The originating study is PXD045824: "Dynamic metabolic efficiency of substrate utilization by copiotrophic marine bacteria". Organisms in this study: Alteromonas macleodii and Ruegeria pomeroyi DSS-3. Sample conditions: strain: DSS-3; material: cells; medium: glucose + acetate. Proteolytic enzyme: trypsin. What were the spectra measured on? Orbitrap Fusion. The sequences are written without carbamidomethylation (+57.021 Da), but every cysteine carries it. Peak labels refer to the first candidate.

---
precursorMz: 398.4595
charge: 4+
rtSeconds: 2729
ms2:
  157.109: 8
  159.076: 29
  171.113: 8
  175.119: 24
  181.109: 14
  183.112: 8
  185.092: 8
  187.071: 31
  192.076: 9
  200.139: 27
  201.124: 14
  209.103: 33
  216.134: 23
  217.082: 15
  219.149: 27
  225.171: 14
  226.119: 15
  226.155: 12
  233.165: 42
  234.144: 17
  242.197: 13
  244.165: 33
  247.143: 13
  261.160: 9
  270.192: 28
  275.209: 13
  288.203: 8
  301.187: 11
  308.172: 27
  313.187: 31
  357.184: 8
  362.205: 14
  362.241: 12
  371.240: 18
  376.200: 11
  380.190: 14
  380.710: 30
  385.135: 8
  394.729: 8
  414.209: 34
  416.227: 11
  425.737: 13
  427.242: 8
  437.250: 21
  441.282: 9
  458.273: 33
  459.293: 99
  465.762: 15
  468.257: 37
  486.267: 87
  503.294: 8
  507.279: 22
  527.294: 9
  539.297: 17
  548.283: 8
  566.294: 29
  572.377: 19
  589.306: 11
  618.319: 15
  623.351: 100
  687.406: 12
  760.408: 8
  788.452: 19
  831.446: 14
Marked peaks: a(2)+ = 242.20, b(2)+ = 270.19, y(2)+ = 275.21, internal-PSK = 313.19, y(3)+ = 362.24, a(3)+ = 371.24, y(7)++ = 394.73, y(4)-H2O+ = 441.28, a(4)+ = 458.27, y(4)+ = 459.29, b(4)-H2O+ = 468.26, b(4)+ = 486.27, y(5)+ = 572.38, y(6)+ = 687.41, y(7)+ = 788.45
Possible identities:
1) RLESMGETDIPSKK, probability 99%
Modifications: none
Chemical formula: C66H115N19O24S
Calculated mass: 1589.8083 Da
Intensity explained: 33%
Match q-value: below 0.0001
Protein's organism: Ruegeria pomeroyi
Residues the ladder does not order: R1-L2, E3-S4, M5-E7
Likely interfering peptide: LFVAHPQPGPK (3+, m/z 397.56): y(2)+ = 244.17, b(2)+ = 261.16, y(3)+ = 301.19, y(6)+ = 623.35, y(7)+ = 760.41, y(8)+ = 831.45